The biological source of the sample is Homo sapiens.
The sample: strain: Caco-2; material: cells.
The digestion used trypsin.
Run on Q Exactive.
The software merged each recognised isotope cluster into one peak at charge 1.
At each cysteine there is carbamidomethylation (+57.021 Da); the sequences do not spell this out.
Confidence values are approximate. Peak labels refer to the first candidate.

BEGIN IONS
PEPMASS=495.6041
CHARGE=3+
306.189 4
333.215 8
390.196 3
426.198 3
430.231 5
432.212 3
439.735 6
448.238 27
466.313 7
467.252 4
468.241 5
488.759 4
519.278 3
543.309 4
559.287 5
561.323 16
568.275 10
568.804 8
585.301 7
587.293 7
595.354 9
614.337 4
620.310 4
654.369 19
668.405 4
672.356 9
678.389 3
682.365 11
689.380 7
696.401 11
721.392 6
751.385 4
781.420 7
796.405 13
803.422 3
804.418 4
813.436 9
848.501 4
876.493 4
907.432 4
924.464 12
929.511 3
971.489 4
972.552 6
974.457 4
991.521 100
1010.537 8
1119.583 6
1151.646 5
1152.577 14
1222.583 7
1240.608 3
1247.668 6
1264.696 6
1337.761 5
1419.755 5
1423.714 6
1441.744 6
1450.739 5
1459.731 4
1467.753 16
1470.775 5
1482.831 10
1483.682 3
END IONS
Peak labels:
ion	m/z
y(3)+	333.215
b(7)-NH3++	390.196
y(4)-H2O+	430.231
y(4)+	448.238
b(9)++	519.278
y(5)-H2O+	543.309
y(5)+	561.323
b(10)-NH3++	568.275
y(10)++	568.804
b(11)++	620.310
a(6)+	654.369
y(6)-NH3+	672.356
b(6)+	682.365
y(6)+	689.380
b(7)+	796.405
y(7)+	803.422
b(8)-NH3+	907.432
b(8)+	924.464
y(10)-NH3+	1119.583
b(10)+	1152.577
b(11)-NH3+	1222.583
y(11)-NH3+	1247.668
y(11)+	1264.696
Matches:
1. GYKHT(-h2o)LNQIDSVK (prob. 60%)
Precursor neutral mass: 1483.790 Da